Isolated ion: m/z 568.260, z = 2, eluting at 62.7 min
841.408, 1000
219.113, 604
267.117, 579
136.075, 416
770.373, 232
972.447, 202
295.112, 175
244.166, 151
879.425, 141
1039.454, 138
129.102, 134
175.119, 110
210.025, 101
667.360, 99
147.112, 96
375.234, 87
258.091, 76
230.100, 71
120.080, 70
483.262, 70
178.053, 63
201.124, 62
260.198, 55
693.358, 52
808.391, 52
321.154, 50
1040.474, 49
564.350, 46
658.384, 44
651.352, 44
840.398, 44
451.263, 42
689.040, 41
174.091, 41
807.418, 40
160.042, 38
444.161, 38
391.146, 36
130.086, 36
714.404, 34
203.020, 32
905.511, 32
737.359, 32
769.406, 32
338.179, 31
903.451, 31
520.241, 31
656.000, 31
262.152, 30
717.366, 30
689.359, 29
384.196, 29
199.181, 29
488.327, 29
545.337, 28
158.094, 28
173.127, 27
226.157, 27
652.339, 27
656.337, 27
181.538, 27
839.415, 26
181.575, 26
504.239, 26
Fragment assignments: Imm-Y at 136.075, y1-NH3 at 158.094, y1 at 175.119, a2 at 267.117, b2 at 295.112, y2-NH3 at 321.154, y2 at 338.179, int ACCL at 391.146, y3 at 451.263, y4 at 564.350, y5 at 667.360, y6 at 770.373, y7 at 841.408, y8 at 972.447
Plausible peptides:
#1 YMACCLLYR (0.99)
PTMs: none
Molecular formula: C50H78N12O12S3
Monoisotopic mass: 1134.5024 Da
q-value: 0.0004
Measured neutral mass: 1134.505 Da

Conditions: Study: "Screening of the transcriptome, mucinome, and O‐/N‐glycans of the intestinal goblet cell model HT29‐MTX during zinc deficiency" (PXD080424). The sample is from Homo sapiens. Cleaved with trypsin. Note that the data were acquired on Orbitrap Eclipse with HCD fragmentation.